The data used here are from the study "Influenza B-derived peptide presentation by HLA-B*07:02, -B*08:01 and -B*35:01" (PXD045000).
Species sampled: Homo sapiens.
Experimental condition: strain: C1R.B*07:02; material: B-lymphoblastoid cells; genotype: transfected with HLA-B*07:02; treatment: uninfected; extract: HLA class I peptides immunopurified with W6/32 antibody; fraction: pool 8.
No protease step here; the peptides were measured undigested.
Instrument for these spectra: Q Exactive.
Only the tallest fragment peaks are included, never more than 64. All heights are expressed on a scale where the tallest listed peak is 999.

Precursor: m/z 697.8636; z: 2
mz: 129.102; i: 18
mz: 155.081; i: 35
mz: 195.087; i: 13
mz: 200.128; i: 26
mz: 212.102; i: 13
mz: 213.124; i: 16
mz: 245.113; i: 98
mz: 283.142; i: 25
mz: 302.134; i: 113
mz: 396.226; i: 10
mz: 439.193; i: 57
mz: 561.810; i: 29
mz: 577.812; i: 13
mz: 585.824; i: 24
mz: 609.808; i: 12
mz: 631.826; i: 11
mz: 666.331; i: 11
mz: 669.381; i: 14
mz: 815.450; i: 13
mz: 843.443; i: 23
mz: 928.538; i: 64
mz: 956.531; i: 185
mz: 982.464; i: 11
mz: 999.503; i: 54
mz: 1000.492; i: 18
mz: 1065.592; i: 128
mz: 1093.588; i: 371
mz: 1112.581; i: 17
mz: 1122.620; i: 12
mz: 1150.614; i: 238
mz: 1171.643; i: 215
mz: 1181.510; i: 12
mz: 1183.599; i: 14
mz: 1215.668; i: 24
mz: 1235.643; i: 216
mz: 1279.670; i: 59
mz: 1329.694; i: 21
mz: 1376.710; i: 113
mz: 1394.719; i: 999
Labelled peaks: y2+ +PE (245.113), y3+ +G (302.134), y4+ +H (439.193), y9+ (999.503), y10+ +L (1112.581), b3+ +GGP (212.102), b4+ +A (283.142), b5+ +L (396.226), b9+ (843.443), b10+ +L (956.531), b11+ +H (1093.588), b12+ +G (1150.614), y9-NH3+ (982.464), y12-H2O++ (631.826), a9+ (815.450), a10+ (928.538), a11+ (1065.592), a12+ (1122.620), prec+ (1394.719)
Top hit: GGPALGRSFLHGPE, near certain, 99%
Formula: C62H95N19O18 | Calculated mass: 1393.7102 Da | Mass error: +1.7 ppm | Matched intensity: 73% | Bonds covered: 7 of 13 | Organism: Homo sapiens | Neutral mass: 1393.713 Da